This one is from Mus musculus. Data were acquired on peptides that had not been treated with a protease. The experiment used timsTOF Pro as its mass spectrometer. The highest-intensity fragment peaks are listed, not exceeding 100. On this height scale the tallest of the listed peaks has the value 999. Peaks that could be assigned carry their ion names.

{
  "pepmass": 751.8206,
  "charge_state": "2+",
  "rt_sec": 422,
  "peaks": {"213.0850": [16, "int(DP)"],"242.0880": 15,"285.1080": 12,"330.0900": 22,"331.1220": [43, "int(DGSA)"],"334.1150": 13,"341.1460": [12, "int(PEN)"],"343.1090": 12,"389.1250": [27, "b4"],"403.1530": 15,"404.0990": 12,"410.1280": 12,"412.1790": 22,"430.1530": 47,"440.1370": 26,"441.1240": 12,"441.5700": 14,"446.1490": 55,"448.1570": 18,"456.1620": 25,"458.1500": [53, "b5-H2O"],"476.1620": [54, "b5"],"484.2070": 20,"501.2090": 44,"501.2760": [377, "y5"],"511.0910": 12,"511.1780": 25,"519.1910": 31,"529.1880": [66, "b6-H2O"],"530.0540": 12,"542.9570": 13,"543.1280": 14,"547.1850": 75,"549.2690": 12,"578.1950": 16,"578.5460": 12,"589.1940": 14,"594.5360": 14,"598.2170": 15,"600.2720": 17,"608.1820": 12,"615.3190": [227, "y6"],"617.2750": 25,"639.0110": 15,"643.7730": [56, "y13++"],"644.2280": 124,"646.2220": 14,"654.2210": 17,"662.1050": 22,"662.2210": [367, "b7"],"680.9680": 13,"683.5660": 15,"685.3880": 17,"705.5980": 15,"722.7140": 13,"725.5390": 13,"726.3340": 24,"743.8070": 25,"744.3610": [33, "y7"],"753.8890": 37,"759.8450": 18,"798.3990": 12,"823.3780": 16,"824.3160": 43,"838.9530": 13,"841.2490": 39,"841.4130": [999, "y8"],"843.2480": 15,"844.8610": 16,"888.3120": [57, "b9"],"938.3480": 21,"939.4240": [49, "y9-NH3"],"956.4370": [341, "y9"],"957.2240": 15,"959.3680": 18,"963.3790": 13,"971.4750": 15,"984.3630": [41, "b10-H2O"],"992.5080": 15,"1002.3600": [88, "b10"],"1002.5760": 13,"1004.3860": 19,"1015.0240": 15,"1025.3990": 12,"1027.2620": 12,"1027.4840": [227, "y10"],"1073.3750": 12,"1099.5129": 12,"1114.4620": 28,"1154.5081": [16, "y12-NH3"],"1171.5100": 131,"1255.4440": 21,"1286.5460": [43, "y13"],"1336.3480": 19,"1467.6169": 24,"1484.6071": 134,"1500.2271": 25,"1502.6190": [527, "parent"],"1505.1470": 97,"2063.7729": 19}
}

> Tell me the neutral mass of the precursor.
Neutral mass = 2 × (m/z − 1.00728) = 1501.627 Da.

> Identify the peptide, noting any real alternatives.
SEDGSADPENPGTAR
Reliability: secure

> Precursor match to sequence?
The theoretical value, m/z 751.8213, yields a relative error of -1.0 ppm.

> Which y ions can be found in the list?
y5, y6, y7, y8, y9, y10 and y13.